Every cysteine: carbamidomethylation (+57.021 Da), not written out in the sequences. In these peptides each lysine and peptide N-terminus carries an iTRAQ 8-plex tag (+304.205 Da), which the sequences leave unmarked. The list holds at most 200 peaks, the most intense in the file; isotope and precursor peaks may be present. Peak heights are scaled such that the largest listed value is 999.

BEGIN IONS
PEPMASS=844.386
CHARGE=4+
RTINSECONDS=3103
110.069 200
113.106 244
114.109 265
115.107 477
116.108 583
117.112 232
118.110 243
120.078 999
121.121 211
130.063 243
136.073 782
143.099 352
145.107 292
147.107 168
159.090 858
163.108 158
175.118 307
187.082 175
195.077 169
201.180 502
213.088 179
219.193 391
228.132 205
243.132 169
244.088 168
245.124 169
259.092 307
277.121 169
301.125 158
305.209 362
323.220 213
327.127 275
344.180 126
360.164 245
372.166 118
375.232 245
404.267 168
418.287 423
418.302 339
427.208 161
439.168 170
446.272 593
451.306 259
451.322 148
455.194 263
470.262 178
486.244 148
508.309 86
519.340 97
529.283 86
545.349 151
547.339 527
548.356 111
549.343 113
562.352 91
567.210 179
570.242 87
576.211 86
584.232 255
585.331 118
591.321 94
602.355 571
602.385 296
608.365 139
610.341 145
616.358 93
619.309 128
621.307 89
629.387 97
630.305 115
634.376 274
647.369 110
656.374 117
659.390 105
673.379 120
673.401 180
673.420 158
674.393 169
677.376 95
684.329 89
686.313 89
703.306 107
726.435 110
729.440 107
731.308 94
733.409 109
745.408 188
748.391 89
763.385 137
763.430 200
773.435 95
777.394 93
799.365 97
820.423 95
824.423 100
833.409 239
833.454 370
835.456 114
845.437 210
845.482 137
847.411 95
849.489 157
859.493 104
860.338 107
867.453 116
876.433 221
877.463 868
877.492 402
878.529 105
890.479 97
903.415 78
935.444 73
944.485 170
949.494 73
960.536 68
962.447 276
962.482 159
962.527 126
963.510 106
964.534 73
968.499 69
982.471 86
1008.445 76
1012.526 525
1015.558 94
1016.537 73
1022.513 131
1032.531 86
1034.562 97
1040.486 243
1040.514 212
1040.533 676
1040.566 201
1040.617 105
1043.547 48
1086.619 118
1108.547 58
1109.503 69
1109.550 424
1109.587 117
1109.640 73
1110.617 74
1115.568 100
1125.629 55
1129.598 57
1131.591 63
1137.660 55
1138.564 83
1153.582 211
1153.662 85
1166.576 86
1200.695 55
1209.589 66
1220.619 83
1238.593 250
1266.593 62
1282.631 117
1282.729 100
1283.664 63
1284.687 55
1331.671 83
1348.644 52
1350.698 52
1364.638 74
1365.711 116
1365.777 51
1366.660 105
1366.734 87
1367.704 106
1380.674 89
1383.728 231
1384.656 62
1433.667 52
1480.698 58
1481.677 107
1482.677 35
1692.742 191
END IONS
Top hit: IESEGGYIETWNPNNQEFECAGVALSR (tentative, 50%); else LESEGGYIETWNPNNQEFECAGVALSR (tentative, 50%)
The sequence fits with Ile and with Leu.
Observed mass: 3373.515 Da
Fragment matches, taking the likeliest candidate: 175.118 y1, 375.232 y3, 446.272 y4, 545.349 y5, 602.355 y6, 673.401 y7, 962.482 y9, 1109.550 y10, 1238.593 y11, 1366.660 y12, 1480.698 y13, 903.415 y16++, 418.302 b1, 547.339 b2, 634.376 b3, 763.430 b4, 820.423 b5, 877.463 b6, 1040.514 b7, 1153.582 b8, 1282.631 b9, 245.124 y2-NH3, 585.331 y6-NH3, 656.374 y7-NH3, 1348.644 y12-H2O, 616.358 b3-H2O, 745.408 b4-H2O, 1022.513 b7-H2O, 1365.711 b10-H2O, 519.340 a2, 1012.526 a7, 344.180 int IET, 136.073 imm(Y), 159.090 imm(W), 113.106 tag reporter, 114.109 tag reporter, 115.107 tag reporter, 116.108 tag reporter, 117.112 tag reporter, 118.110 tag reporter, 121.121 tag reporter

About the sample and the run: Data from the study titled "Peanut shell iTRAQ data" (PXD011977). Biological source: Arachis hypogaea. Enzymatic digestion was performed using trypsin. The instrument in this experiment was TripleTOF 5600.